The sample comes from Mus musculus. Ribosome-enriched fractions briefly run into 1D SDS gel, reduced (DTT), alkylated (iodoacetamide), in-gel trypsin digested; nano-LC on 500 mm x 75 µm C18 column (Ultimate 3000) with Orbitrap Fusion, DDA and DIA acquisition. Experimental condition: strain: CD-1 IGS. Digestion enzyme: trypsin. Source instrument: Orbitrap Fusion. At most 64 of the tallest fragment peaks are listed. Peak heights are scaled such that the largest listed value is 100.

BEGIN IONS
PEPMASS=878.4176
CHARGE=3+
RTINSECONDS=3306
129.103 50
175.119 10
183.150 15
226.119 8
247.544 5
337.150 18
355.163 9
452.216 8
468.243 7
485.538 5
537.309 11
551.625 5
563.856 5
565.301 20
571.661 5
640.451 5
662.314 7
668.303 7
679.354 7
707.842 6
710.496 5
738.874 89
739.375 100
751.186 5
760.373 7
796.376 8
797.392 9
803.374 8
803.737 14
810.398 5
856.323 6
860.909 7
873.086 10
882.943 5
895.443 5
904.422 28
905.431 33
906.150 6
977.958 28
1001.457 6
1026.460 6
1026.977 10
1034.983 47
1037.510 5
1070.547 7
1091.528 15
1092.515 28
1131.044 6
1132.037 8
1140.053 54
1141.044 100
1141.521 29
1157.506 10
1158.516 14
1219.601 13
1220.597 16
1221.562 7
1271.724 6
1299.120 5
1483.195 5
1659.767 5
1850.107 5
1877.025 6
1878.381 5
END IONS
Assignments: 175.119 (y1 +R), 1219.601 (y10), 738.874 (y12^2 +TR), 796.376 (y13^2 +D), 860.909 (y14^2 +E), 904.422 (y15^2 +S), 977.958 (y16^2 +F), 1034.983 (y17^2 +N), 1091.528 (y18^2 +I), 1140.053 (y19^2 +P), 760.373 (y19^3), 355.163 (b3 +(-17.03)-QDK), 452.216 (b4 +P), 565.301 (b5 +I), 679.354 (b6 +N), 1157.506 (b10), 707.842 (b12^2 +TR), 1026.460 (y17-17^2), 1131.044 (y19-18^2), 337.150 (b3-18), 662.314 (b6-17), 895.443 (b8-18), 1221.562 (b21-17^2), 537.309 (a5), 739.375 (y12^2 M+1), 1220.597 (y10 M+1)
Rank 1: (-17.03)-QDKPINFSEDTRPSPC(+57.02)YQLAQR
P(correct): 90%
Lower-ranked matches: n/a
Mods: cyclisation to pyroglutamate on the N-terminus and carbamidomethylation on C16
Formula: C113H173N33O38S
Theoretical neutral mass: 2632.2340 Da
Precursor mass error: -1.1 ppm
Bond coverage: 10 of 21
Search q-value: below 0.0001
From protein: Large ribosomal subunit protein mL38 (Mrpl38, Q8K2M0)
Residues: 275-296
Protein's organism: Mus musculus
Precursor neutral mass: 2632.231 Da